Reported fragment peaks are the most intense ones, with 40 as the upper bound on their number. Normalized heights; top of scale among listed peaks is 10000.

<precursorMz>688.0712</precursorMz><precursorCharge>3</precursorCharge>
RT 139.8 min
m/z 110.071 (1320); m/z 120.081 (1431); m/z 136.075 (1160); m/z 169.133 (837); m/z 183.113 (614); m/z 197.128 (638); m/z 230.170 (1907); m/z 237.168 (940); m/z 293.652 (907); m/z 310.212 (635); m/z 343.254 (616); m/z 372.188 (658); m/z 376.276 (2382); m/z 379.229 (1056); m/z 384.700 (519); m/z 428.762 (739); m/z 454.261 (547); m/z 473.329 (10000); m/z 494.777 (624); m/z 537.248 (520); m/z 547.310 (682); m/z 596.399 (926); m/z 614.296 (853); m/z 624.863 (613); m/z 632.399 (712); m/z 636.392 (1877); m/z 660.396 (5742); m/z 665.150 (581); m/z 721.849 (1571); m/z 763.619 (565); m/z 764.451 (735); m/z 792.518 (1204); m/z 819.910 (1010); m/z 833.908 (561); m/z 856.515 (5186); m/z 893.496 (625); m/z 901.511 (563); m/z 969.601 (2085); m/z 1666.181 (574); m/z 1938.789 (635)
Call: (tmt)-M(ox)LGIPVIVTEQYPK(tmt) - firm, 99%
Mods: a TMT 6/10/11-plex tag on the N-terminus, oxidation on M1 and a TMT 6/10/11-plex tag on K14
Molecular formula: C90[13C]8H162N18[15N]2O25S
Theoretical neutral mass: 2061.1950 Da
Intensity explained: 69%
Cleavages seen: 9 of 13
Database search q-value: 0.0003
Organism: Felis catus
Measured neutral mass: 2061.192 Da
Assigned peaks: 473.329 [y2] | 660.396 [b4] | 856.515 [b6] | 376.276 [y1] | 969.601 [b7] | 230.170 [whole tag] | 636.392 [y3] | 792.518 [b6-CH4SO] | 136.075 [Imm-Y] | 237.168 [y2(2+)] | 596.399 [b4-CH4SO] | 169.133 [PV-CO internal] | 764.451 [y4] | 632.399 [a4] | 547.310 [b3] | 197.128 [PV internal] | 310.212 [IPV internal] | 893.496 [y5]

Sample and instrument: The origin of the sample is Felis catus. Sample details: material: kidney medulla. Proteins were digested with trypsin. Tandem mass spectra were obtained on Orbitrap Fusion Lumos.